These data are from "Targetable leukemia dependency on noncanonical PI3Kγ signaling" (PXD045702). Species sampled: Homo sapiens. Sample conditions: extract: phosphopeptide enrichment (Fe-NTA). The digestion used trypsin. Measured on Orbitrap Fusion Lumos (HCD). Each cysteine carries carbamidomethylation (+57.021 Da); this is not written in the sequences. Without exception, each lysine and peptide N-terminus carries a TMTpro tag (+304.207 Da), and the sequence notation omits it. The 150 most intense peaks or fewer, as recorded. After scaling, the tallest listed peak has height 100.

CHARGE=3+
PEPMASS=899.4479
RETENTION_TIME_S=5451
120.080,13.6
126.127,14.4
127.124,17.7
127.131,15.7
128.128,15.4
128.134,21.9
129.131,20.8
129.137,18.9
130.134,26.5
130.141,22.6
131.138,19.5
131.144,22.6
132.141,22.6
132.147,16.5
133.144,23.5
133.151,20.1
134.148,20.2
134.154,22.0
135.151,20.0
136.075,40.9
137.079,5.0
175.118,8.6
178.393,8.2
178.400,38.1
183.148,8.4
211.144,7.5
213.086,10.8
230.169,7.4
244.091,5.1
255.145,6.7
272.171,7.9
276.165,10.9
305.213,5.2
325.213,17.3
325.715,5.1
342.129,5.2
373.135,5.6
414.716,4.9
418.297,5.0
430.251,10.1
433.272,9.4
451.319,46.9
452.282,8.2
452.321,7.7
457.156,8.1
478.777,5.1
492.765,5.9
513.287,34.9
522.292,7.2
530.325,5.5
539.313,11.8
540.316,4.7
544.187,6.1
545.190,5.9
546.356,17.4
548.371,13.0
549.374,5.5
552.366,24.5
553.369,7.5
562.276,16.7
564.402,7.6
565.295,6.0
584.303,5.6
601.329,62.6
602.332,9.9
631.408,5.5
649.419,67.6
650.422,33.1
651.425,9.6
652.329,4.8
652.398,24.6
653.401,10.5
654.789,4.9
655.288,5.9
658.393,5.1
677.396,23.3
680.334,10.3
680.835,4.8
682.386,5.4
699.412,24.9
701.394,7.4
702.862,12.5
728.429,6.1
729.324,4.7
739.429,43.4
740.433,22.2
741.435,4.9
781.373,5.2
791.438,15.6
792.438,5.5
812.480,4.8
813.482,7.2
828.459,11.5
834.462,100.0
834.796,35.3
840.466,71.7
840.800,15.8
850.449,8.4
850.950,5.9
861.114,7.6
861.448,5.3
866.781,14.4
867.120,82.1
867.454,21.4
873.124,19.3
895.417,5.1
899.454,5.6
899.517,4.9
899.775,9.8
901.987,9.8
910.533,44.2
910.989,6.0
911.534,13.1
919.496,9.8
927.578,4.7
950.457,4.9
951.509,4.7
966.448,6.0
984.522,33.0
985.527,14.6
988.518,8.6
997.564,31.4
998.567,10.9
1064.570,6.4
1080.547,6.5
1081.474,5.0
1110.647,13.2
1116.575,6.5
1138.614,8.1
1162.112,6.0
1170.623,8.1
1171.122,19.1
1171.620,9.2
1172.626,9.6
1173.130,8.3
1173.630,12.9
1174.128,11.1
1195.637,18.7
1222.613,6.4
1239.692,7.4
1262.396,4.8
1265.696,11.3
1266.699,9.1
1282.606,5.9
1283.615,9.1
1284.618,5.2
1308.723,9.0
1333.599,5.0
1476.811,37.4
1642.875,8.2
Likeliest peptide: QLMNQS(+79.97)QNEELSPLVPVETR
Reliability: 0.99
PTMs: phosphorylation on S6
Elemental formula: C105[13C]7H188N29[15N]2O41PS
Monoisotopic mass: 2695.3213 Da
Matched intensity: 32%
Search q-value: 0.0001
Order not shown by the fragments: S6-E9, L14-V15, P16-E18
Peak annotations:
175.118 → y1
276.165 → y2
601.329 → y5
813.482 → y7
910.533 → y8
997.564 → y9
1110.647 → y10
1239.692 → y11
433.272 → b1
546.356 → b2
677.396 → b3
791.438 → b4
919.496 → b5
584.303 → y5-NH3
682.386 → y6-H2O
988.518 → b6-H3PO4
1116.575 → b7-H3PO4
866.781 → precursor-H3PO4^3
305.213 → cleaved tag
126.127 → reporter ion
127.124 → reporter ion
127.131 → reporter ion
128.128 → reporter ion
128.134 → reporter ion
129.131 → reporter ion
129.137 → reporter ion
130.134 → reporter ion
130.141 → reporter ion
131.138 → reporter ion
131.144 → reporter ion
132.141 → reporter ion
132.147 → reporter ion
133.144 → reporter ion
133.151 → reporter ion
134.148 → reporter ion
134.154 → reporter ion
135.151 → reporter ion
602.332 → y5+i
792.438 → b4+i
911.534 → y8+i
998.567 → y9+i